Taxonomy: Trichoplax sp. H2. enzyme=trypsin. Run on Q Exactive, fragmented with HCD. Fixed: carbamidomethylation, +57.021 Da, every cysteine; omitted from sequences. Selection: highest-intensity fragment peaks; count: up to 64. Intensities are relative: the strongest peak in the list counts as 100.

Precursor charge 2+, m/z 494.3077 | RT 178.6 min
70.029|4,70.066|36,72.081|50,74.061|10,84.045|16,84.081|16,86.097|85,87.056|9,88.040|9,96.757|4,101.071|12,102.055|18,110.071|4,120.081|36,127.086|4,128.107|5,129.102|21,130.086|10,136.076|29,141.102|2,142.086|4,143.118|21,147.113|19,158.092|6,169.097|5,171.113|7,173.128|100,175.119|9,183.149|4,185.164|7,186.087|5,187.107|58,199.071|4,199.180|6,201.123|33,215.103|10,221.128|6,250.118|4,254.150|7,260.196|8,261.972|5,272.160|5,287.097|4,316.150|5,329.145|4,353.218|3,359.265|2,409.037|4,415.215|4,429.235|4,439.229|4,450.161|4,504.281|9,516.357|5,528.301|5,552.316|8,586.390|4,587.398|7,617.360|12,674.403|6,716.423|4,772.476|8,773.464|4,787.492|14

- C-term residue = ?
  Residue: lysine (K).

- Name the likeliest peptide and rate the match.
  1. TVITDVVLK (98%)

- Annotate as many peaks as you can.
  72.081 imm V; 74.061 a1; 84.081 imm K-NH3; 86.097 imm L/I; 88.040 imm D; 129.102 y1-H2O; 130.086 y1-NH3; 147.113 y1; 173.128 a2; 187.107 internal DV-CO; 201.123 b2; 215.103 internal DV; 260.196 y2; 316.150 internal TDV; 359.265 y3; 415.215 internal TDVV; 429.235 internal VITD; 674.403 y6; 787.492 y7

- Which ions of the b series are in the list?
  b2.

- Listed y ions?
  y1, y2, y3, y6 and y7.